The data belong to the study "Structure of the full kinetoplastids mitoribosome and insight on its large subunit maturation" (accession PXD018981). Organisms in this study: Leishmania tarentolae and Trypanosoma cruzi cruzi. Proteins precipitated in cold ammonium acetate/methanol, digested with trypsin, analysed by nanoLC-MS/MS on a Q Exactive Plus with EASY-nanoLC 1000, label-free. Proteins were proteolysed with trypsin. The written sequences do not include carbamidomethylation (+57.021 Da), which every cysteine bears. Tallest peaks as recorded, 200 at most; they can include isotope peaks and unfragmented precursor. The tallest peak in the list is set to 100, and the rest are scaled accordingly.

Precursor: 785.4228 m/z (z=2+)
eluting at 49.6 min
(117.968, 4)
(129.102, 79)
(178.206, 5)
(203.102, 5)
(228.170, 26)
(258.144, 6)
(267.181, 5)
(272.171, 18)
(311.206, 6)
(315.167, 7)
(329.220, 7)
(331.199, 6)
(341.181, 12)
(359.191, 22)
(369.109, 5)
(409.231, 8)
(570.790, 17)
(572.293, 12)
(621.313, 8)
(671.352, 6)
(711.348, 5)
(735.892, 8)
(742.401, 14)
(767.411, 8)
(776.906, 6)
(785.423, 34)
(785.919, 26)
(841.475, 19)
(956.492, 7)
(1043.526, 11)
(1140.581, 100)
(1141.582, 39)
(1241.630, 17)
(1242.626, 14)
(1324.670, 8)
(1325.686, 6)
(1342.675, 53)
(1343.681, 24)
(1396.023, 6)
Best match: VKTTPSDVAVYHPR, 99%
Theoretical neutral mass: 1568.8311 Da
Matched intensity: 75%
Assigned peaks:
- 272.171: y2
- 409.231: y3
- 572.293: y4
- 671.352: y5
- 742.401: y6
- 841.475: y7
- 956.492: y8
- 1043.526: y9
- 1140.581: y10
- 570.790: y10²⁺
- 1241.630: y11
- 621.313: y11²⁺
- 1342.675: y12
- 735.892: y13²⁺
- 228.170: b2
- 329.220: b3
- 1324.670: y12-H2O
- 311.206: b3-H2O
- 776.906: precursor-NH3²⁺
- 785.423: precursor²⁺
- 203.102: TT internal
- 331.199: KTT internal
- 785.919: precursor²⁺ M+1
- 1141.582: y10 M+1
- 1242.626: y11 M+1
- 1343.681: y12 M+1